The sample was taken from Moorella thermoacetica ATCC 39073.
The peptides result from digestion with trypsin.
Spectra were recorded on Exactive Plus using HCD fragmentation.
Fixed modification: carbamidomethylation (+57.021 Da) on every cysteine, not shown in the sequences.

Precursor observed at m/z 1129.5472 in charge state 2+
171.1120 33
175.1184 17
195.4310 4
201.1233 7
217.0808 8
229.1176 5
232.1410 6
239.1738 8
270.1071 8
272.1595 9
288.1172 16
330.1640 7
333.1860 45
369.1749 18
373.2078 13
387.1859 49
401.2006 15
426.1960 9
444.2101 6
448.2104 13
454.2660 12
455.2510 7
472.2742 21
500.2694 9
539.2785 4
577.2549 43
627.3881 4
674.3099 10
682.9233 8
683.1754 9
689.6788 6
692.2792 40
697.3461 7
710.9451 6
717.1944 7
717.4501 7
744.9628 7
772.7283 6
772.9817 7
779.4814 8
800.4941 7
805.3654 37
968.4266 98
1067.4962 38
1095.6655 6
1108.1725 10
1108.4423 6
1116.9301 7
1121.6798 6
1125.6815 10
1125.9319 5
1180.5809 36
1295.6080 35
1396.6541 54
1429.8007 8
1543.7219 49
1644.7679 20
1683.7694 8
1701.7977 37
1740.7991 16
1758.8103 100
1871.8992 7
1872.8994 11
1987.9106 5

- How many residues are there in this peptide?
  It contains 21 residues.

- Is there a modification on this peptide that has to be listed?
  None to report.

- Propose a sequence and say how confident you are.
  VATDIGGTFTDLVYLDEDTGR (high)

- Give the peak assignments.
  1758.8103  y16
968.4266  y8
1396.6541  y12
1543.7219  y13
387.1859  b4
333.1860  y3
577.2549  y5
692.2792  y6
1067.4962  y9
805.3654  y7
1701.7977  y15
1180.5809  y10
1295.6080  y11
171.1120  b2
472.2742  a5
1644.7679  y14
369.1749  b4-H2O
175.1184  y1
1740.7991  y16-H2O
288.1172  int ATD
401.2006  int ATDI
448.2104  y4
1872.8994  y17 iso1
272.1595  b3
500.2694  b5
217.0808  int TD
270.1071  int ATD-H2O
1683.7694  y15-H2O
330.1640  int TDI
1871.8992  y17
697.3461  b8-H2O
201.1233  int DI-CO
232.1410  y2
229.1176  int DI
539.2785  b6-H2O